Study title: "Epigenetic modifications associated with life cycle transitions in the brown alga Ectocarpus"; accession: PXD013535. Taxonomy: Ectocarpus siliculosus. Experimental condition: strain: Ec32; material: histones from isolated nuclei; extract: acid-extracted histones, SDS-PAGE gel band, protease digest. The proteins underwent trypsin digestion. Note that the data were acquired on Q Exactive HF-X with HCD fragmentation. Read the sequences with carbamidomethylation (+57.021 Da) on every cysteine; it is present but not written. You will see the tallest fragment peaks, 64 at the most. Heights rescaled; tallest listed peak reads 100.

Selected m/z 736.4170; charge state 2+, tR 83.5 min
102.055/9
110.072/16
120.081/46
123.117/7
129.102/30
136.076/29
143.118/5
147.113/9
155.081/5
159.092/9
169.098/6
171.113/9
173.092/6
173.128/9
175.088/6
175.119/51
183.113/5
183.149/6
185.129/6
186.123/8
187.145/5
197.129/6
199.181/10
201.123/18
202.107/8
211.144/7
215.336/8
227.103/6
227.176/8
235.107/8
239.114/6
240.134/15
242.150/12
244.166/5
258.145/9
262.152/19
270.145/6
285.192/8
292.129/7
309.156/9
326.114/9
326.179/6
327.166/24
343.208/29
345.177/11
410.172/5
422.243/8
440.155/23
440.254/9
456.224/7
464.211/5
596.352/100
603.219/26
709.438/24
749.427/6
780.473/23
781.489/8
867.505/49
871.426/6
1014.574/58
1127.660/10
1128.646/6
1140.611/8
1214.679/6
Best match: GSLSLFSALPGVPAR
Confidence in the match: 0.99
PTMs: none; Monoisotopic mass: 1470.8195 Da; Mass error: -0.0 ppm; Share of listed intensity explained: 59%; Bonds covered: 9 of 14; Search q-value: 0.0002; Precursor neutral mass: 1470.819 Da; Stretches of unproven order: G1-L3, P10-V12, P13-A14
Identified fragments:
120.08,imm F
155.08,int(PG)
169.10,int(PA)
173.13,int(SL-CO)
175.12,y1
183.11,int(SL-H2O)
183.15,int(LP-CO)
185.13,int(AL)
197.13,int(VP)
201.12,int(SL)
211.14,int(LP)
235.11,int(FS)
240.13,b3-H2O
258.15,b3
326.18,y3-NH3
327.17,b4-H2O
343.21,y3
345.18,b4
422.24,int(PGVPA)
440.25,b5-H2O
596.35,y6
709.44,y7
780.47,y8
867.51,y9
1014.57,y10
1127.66,y11